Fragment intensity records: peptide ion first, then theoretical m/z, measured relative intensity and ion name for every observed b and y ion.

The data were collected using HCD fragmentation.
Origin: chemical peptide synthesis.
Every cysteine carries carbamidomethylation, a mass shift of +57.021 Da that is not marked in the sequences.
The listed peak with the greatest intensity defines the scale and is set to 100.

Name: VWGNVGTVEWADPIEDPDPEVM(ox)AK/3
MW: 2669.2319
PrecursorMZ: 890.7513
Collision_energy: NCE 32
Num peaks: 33
147.113 10 y(1)
218.150 6 y(2)
286.155 16 b(2)
297.152 1 y(5) 2+
343.176 9 b(3)
345.678 11 y(6) 2+
365.185 32 y(3)
403.192 6 y(7) 2+
451.718 20 y(8) 2+
457.219 20 b(4)
464.254 16 y(4)
556.288 20 b(5)
613.309 2 b(6)
678.821 32 y(12) 2+
690.349 100 y(6)
714.357 14 b(7)
736.335 1 y(13) 2+
805.376 4 y(7)
813.425 5 b(8)
864.893 1 y(15) 2+
902.429 80 y(8)
942.468 15 b(9)
1017.456 30 y(9)
1029.472 2 y(18) 2+
1057.983 2 y(19) 2+
1146.498 33 y(10)
1199.584 6 b(11)
1259.582 11 y(11)
1314.611 7 b(12)
1356.635 16 y(12)
1471.662 4 y(13)
1524.748 1 b(14)
1542.699 2 y(14)

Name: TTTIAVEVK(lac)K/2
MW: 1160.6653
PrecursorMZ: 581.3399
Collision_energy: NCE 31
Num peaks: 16
147.113 79 y(1)
203.103 49 b(2)
304.150 29 b(3)
347.229 58 y(2)
417.234 28 b(4)
446.297 35 y(3)
480.292 6 y(8) 2+
488.271 14 b(5)
575.340 65 y(4)
587.340 9 b(6)
674.408 40 y(5)
716.383 8 b(7)
745.445 100 y(6)
858.529 32 y(7)
959.577 58 y(8)
1060.625 6 y(9)

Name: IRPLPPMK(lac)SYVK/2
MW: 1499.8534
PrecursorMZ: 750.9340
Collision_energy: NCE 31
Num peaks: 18
147.113 100 y(1)
246.181 21 y(2)
270.192 51 b(2)
409.245 15 y(3)
480.329 21 b(4)
496.277 9 y(4)
503.299 26 b(8) 2+
511.273 10 y(8) 2+
546.815 2 b(9) 2+
577.382 1 b(5)
805.475 19 b(7)
924.486 6 y(7)
1005.591 11 b(8)
1021.539 38 y(8)
1092.623 15 b(9)
1231.676 11 y(10)
1255.687 20 b(10)
1354.755 14 b(11)